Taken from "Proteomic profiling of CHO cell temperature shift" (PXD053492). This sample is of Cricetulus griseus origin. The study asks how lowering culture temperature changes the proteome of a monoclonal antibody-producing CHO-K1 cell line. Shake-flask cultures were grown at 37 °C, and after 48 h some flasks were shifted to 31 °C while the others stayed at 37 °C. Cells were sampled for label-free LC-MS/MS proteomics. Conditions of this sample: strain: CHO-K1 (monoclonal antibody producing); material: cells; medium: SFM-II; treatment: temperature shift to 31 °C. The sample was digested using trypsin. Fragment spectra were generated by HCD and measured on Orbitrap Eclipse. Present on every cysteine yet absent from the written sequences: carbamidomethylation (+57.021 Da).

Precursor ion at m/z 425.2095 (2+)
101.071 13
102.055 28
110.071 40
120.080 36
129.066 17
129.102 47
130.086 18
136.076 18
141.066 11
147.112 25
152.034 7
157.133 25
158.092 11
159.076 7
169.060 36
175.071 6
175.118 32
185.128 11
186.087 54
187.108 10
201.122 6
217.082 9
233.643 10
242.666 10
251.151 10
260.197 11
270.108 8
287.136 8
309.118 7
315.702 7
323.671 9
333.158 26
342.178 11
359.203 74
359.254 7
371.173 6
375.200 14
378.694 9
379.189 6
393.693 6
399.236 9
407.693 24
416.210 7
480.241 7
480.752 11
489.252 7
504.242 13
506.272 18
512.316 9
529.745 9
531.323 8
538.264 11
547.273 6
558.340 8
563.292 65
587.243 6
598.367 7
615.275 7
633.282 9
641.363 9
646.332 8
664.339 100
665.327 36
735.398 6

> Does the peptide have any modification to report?
None to report.

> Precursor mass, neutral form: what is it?
848.404 Da, from (m/z − 1.00728) × 2.

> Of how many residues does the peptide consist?
Its length is 8 residues.

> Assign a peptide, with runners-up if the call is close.
GQTGFPSR
Match probability: 0.90

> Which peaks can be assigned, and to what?
664.339 → y6
359.203 → y3
563.292 → y5
186.087 → b2
169.060 → b2-NH3
120.080 → imm(F)
175.118 → y1
506.272 → y4
101.071 → imm(Q)
141.066 → internal TG-H2O
158.092 → a2
342.178 → y3-NH3
323.671 → y6-H2O++
646.332 → y6-H2O
270.108 → b3-NH3
287.136 → b3
416.210 → precursor-H2O++
159.076 → internal TG

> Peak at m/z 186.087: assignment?
m/z 186.087 is due to b2, that is, the first 2 residues (GQ), charge 1+.

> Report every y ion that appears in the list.
y1, y3, y4, y5 and y6.

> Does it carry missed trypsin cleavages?
No site was missed.

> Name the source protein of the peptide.
Eukaryotic translation initiation factor 4B (Eif4b, G3IH96), residues 543 to 550.